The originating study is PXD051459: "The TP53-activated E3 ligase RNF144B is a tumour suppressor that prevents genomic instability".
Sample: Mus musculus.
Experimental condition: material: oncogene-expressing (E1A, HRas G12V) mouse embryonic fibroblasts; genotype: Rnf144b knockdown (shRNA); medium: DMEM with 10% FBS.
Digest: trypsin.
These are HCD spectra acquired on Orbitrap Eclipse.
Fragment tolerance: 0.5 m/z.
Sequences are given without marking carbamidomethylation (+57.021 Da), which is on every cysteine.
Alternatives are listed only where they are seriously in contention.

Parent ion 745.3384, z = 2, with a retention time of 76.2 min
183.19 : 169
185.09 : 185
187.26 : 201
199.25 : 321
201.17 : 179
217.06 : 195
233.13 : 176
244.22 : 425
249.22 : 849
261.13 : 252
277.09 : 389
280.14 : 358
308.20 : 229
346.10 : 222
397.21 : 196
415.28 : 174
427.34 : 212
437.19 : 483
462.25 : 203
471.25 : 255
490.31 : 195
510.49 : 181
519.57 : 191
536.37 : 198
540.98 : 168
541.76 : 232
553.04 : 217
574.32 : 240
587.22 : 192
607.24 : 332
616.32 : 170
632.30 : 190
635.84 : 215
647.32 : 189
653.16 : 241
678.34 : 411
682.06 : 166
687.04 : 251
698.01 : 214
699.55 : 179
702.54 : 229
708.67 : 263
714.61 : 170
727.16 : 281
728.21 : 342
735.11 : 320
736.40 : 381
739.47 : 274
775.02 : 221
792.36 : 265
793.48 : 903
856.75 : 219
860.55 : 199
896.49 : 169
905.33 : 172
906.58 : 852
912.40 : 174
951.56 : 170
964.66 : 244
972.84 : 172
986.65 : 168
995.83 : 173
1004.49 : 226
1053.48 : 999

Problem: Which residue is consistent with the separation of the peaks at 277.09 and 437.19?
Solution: gap=160.10; residue=cysteine (C) with carbamidomethylation; residue mass=160.03

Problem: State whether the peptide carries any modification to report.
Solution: No, nothing to report.

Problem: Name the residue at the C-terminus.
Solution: K, that is, lysine.

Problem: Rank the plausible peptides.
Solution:
  LYCFLDTDSMPK - high

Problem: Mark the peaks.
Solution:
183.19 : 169 unknown
185.09 : 185 unknown
187.26 : 201 unknown
199.25 : 321 unknown
201.17 : 179 unknown
217.06 : 195 unknown
233.13 : 176 unknown
244.22 : 425 y2
249.22 : 849 a2
261.13 : 252 unknown
277.09 : 389 b2
280.14 : 358 unknown
308.20 : 229 unknown
346.10 : 222 unknown
397.21 : 196 y7^2+
415.28 : 174 unknown
427.34 : 212 unknown
437.19 : 483 b3
462.25 : 203 y4
471.25 : 255 unknown
490.31 : 195 unknown
510.49 : 181 unknown
519.57 : 191 unknown
536.37 : 198 unknown
540.98 : 168 unknown
541.76 : 232 unknown
553.04 : 217 unknown
574.32 : 240 unknown
587.22 : 192 unknown
607.24 : 332 y10^2+
616.32 : 170 unknown
632.30 : 190 unknown
635.84 : 215 unknown
647.32 : 189 unknown
653.16 : 241 unknown
678.34 : 411 y6
682.06 : 166 unknown
687.04 : 251 unknown
698.01 : 214 unknown
699.55 : 179 unknown
702.54 : 229 unknown
708.67 : 263 unknown
714.61 : 170 unknown
727.16 : 281 unknown
728.21 : 342 unknown
735.11 : 320 unknown
736.40 : 381 parent-18^2+
739.47 : 274 unknown
775.02 : 221 unknown
792.36 : 265 unknown
793.48 : 903 y7
856.75 : 219 unknown
860.55 : 199 unknown
896.49 : 169 unknown
905.33 : 172 unknown
906.58 : 852 y8
912.40 : 174 unknown
951.56 : 170 unknown
964.66 : 244 unknown
972.84 : 172 unknown
986.65 : 168 unknown
995.83 : 173 unknown
1004.49 : 226 unknown
1053.48 : 999 y9